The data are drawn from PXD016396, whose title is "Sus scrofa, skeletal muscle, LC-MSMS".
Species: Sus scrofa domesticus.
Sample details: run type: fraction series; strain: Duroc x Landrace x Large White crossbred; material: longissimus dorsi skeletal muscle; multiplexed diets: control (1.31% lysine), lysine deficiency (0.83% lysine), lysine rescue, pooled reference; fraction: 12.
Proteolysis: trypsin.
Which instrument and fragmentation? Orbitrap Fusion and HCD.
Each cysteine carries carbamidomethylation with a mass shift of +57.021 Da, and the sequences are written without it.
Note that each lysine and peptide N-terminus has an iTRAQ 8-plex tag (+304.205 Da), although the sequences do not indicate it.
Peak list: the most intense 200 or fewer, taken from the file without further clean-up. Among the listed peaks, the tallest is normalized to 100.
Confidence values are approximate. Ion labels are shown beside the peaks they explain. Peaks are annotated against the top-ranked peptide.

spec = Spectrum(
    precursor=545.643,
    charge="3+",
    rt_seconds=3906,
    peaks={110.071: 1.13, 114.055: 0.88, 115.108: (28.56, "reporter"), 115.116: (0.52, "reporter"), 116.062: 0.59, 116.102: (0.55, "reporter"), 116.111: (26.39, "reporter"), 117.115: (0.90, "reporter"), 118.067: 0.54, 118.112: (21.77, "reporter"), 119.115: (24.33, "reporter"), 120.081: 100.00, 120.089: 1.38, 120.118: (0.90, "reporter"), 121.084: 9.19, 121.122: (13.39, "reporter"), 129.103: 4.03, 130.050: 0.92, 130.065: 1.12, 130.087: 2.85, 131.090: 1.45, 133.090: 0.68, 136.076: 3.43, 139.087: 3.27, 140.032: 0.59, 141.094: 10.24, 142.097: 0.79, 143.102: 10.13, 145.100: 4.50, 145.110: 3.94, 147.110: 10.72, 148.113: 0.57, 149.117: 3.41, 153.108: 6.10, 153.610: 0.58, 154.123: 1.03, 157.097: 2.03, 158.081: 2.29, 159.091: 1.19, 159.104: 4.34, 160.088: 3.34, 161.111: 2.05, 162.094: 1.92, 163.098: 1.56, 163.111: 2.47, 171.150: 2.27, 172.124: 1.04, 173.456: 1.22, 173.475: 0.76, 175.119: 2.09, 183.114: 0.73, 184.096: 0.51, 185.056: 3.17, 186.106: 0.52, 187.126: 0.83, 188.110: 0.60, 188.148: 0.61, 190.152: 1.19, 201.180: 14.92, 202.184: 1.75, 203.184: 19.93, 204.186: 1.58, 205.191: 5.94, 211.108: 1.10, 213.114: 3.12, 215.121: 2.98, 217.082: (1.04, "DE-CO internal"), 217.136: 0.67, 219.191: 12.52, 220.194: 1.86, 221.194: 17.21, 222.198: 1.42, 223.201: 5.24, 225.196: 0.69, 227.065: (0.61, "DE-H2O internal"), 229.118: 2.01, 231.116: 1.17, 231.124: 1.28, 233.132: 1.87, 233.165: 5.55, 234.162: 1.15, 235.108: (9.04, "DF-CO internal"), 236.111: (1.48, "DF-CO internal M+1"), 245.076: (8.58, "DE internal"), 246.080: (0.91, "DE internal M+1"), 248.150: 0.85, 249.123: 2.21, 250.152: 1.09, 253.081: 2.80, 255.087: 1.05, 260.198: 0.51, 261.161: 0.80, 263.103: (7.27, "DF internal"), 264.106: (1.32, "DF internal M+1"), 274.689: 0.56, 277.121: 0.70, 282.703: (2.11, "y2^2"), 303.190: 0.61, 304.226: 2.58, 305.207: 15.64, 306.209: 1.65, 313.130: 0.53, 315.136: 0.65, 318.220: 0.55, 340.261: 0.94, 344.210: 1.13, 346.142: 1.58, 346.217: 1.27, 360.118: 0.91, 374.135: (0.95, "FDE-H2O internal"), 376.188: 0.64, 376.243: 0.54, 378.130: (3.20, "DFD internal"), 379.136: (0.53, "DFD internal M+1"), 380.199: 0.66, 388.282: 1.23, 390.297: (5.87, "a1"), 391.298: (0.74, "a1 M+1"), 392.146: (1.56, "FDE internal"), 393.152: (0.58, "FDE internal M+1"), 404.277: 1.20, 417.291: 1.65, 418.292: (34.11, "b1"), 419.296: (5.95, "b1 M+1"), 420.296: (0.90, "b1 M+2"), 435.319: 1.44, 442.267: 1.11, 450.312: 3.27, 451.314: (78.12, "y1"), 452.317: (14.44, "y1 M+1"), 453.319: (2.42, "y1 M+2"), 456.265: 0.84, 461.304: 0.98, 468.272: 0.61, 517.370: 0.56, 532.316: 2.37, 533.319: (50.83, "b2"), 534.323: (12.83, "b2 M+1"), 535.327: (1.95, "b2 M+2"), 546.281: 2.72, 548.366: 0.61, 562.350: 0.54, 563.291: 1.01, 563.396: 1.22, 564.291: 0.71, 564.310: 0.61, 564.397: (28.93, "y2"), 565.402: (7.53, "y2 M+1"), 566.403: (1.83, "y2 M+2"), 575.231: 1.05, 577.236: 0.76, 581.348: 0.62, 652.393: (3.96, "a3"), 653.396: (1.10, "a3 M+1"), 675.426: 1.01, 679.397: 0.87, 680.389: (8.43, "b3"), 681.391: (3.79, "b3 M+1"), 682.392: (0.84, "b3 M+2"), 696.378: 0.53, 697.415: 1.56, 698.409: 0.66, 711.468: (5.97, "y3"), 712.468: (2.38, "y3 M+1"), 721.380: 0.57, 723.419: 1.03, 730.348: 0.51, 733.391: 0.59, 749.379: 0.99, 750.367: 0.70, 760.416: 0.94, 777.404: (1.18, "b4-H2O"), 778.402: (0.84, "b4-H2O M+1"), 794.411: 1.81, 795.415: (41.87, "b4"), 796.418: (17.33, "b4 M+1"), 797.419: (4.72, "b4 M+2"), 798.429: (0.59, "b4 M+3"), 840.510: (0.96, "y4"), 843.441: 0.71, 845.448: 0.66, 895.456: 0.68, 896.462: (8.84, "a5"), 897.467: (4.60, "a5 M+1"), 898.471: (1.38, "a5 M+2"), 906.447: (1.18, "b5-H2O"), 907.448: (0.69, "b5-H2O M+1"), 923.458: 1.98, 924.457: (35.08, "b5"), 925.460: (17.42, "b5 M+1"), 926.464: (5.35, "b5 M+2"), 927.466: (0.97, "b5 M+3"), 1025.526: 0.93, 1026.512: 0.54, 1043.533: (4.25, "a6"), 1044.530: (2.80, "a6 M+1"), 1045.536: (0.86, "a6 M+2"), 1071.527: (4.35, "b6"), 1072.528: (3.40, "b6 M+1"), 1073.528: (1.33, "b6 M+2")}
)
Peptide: IDFDEFLK
Reliability: 0.99
Modifications: only the fixed ones | Chemical formula: C63[13C]14H119N15[15N]2O21 | Theoretical neutral mass: 1633.9177 Da | Share of listed intensity explained: 59% | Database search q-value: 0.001